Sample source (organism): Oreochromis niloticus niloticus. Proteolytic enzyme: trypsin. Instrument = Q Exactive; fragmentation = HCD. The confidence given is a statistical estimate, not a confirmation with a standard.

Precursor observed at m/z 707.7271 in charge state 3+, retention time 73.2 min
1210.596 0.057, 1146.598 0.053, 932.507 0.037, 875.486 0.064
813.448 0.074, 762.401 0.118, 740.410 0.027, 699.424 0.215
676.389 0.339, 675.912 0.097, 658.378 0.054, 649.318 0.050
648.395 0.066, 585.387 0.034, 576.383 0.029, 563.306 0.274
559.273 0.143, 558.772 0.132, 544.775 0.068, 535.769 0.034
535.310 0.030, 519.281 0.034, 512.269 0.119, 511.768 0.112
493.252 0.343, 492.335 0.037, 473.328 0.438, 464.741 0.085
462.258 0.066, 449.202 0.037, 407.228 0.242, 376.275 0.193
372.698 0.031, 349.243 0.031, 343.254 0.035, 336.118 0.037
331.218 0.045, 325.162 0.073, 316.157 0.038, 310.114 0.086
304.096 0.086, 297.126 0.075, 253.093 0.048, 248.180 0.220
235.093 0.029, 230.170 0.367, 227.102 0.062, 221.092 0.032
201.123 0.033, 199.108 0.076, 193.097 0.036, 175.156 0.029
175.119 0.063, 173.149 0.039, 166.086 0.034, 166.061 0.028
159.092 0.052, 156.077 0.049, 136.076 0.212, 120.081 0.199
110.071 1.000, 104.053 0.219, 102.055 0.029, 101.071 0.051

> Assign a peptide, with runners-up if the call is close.
1) [+229.1629]-GM[+15.9949]NTLIGYDLVPEPK[+229.1629] [99%]

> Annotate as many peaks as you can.
* 376.275 = y1
* 473.328 = y2
* 699.424 = y4
* 649.318 = b4
* 762.401 = b5
* 875.486 = b6
* 932.507 = b7
* 1210.596 = b9
* 1146.598 = b9-CH4SO
* 336.118 = int. GYD
* 449.202 = int. IGYD
* 102.055 = E immonium
* 104.053 = M immonium
* 136.076 = Y immonium
* 230.170 = whole tag

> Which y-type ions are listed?
y1, y2 and y4.

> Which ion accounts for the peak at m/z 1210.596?
Ion b9 is the peak at m/z 1210.596: the first 9 residues (GMNTLIGYD), charge 1+.

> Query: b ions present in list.
b4, b5, b6, b7 and b9.

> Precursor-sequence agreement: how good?
The expected m/z is 707.7271, making the error +0.1 ppm.